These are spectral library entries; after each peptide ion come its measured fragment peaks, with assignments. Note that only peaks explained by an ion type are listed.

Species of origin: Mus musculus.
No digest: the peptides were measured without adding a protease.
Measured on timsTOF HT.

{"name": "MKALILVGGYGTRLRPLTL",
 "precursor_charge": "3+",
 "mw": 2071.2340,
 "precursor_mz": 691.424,
 "msms": [[260.139, 11, "b2"], [312.191, 3, "PLT internal"], [313.166, 5, "b3-H2O"], [314.155, 3, "b3-NH3"], [331.181, 19, "b3"], [405.247, 2, "b8-NH3 2+"], [411.294, 3, "ALIL internal"], [426.310, 5, "KALI internal"], [442.273, 2, "b9 2+"], [444.262, 11, "b4"], [529.354, 3, "a5"], [557.348, 15, "b5"], [599.390, 2, "y5"], [642.442, 3, "a6"], [647.740, 11, "y18 3+"], [648.074, 21, "y18 3+ isotope"], [652.382, 16, "y12 2+"], [653.407, 3, "b6-NH3"], [670.435, 2, "b6"], [701.915, 23, "y13 2+"], [702.417, 26, "y13 2+ isotope"], [758.455, 68, "y14 2+"], [814.998, 54, "y15 2+"], [815.499, 62, "y15 2+ isotope"], [871.540, 51, "y16 2+"], [907.058, 100, "y17 2+"], [971.105, 8, "y18 2+"]]}
ID confidence: 0.99

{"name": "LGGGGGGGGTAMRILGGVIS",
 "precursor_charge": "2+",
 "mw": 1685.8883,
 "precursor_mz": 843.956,
 "msms": [[327.205, 6, "LGGV internal"], [399.199, 7, "b6"], [432.244, 9, "y5"], [456.219, 5, "b7"], [513.242, 7, "b8"], [515.247, 10, "b13 2+"], [545.330, 6, "y6"], [571.791, 14, "b14 2+"], [628.330, 9, "b15 2+"], [664.358, 18, "y15-H2O 2+"], [671.314, 7, "b10"], [676.350, 5, "b17-H2O 2+"], [685.358, 37, "b17 2+"], [721.393, 32, "y17-H2O 2+"], [734.891, 100, "b18 2+"], [782.422, 6, "b19-H2O 2+"], [791.435, 55, "b19 2+"], [834.950, 13, "p-H2O 2+"], [1255.662, 7, "b15"]]}
ID confidence: 0.99

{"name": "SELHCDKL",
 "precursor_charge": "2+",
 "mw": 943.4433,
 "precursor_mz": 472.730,
 "msms": [[217.081, 19, "b2"], [308.150, 52, "y5 2+"], [356.102, 29, "HCD internal"], [356.179, 19, "y6-NH3 2+"], [364.692, 40, "y6 2+"], [375.225, 14, "y3"], [380.195, 8, "ELH internal"], [407.187, 6, "b7 2+"], [420.209, 18, "y7-H2O 2+"], [420.702, 9, "y7-NH3 2+"], [429.213, 8, "y7 2+"], [439.231, 16, "a4"], [460.222, 22, "y4-H2O"], [461.205, 10, "y4-NH3"], [463.727, 20, "p-H2O 2+"], [464.216, 39, "p-NH3 2+"], [467.226, 55, "b4"], [478.235, 73, "y4"], [570.237, 28, "b5"], [597.281, 57, "y5-H2O"], [615.293, 100, "y5"], [685.262, 26, "b6"], [728.375, 58, "y6"], [813.352, 17, "b7"]]}
ID confidence: 0.99